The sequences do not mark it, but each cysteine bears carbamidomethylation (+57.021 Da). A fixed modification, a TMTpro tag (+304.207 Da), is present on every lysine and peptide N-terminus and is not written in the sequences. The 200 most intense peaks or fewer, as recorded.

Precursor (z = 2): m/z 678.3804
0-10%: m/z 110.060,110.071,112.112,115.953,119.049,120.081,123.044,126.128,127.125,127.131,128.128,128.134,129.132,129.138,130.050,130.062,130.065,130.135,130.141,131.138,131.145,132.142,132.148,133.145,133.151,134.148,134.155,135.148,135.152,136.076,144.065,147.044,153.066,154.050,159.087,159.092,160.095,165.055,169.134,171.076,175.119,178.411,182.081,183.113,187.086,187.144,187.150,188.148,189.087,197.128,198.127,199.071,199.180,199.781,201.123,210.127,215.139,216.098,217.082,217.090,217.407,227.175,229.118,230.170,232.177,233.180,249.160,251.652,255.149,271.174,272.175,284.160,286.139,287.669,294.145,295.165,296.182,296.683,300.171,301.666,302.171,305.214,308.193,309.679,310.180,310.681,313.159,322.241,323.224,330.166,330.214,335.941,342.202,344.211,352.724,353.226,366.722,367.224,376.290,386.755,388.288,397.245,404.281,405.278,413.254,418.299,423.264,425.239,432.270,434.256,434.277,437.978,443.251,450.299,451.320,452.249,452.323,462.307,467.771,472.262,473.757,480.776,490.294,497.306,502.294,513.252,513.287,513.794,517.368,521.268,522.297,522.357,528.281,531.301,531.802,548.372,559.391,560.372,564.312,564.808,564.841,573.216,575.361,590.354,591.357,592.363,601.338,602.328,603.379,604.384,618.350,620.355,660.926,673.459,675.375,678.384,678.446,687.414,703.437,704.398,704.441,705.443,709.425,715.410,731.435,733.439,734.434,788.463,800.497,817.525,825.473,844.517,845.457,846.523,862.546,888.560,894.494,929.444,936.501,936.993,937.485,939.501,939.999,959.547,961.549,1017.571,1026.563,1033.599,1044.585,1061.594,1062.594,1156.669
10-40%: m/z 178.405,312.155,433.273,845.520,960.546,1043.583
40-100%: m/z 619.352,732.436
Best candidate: QWLIDTLY, probability 0.99
Mods: only the fixed ones
Chemical formula: C59[13C]7H99N11[15N]2O17
Monoisotopic mass: 1354.7457 Da
Precursor error: +0.4 ppm
Cleavages seen: 7 of 7
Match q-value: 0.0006
From protein: 26S proteasome non-ATPase regulatory subunit 13 (PSMD13, Q9UNM6)
Residues: 231-238
Protein's organism: Homo sapiens
Observed mass: 1354.746 Da
Termini: one end was not made by the enzyme
Order not shown by the fragments: none
Assigned peaks:
182.08  y1
295.17  y2
433.27  b1
619.35  b2
732.44  b3
845.52  b4
960.55  b5
1061.59  b6
601.34  b2-H2O
602.33  b2-NH3
715.41  b3-NH3
1043.58  b6-H2O
1156.67  b7-H2O
405.28  a1
591.36  a2
704.44  a3
817.53  a4
1033.60  a6
678.38  parent++
187.14  internal TL-CO
189.09  internal DT-CO
197.13  internal TL-H2O
199.07  internal DT-H2O
199.18  internal LI-CO
201.12  internal ID-CO
215.14  internal TL
217.08  internal DT
227.18  internal LI
229.12  internal ID
272.18  internal WL-CO
300.17  internal WL
312.16  internal IDT-H2O
330.17  internal IDT
342.20  internal LID
413.25  internal WLI
443.25  internal LIDT
528.28  internal WLID
136.08  imm. Y
159.09  imm. W
305.21  tag ion
126.13  reporter
127.13  reporter
127.13  reporter
128.13  reporter
128.13  reporter
129.13  reporter
129.14  reporter
130.14  reporter
130.14  reporter
131.14  reporter
131.15  reporter
132.14  reporter
132.15  reporter
133.15  reporter
133.15  reporter
134.15  reporter
134.16  reporter
135.15  reporter
135.15  reporter
160.10  imm. W 13C
188.15  internal TL-CO 13C
313.16  internal IDT-H2O 13C
434.28  b1 13C
592.36  a2 13C
620.36  b2 13C
705.44  a3 13C
733.44  b3 13C
846.52  b4 13C
961.55  b5 13C
1044.59  b6-H2O 13C
1062.59  b6 13C

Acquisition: Sample source (organism): Homo sapiens. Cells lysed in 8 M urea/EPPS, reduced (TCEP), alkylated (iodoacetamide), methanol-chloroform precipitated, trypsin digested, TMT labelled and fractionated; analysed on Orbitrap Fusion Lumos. Proteolytic enzyme: trypsin. Measured on Orbitrap Fusion Lumos (HCD).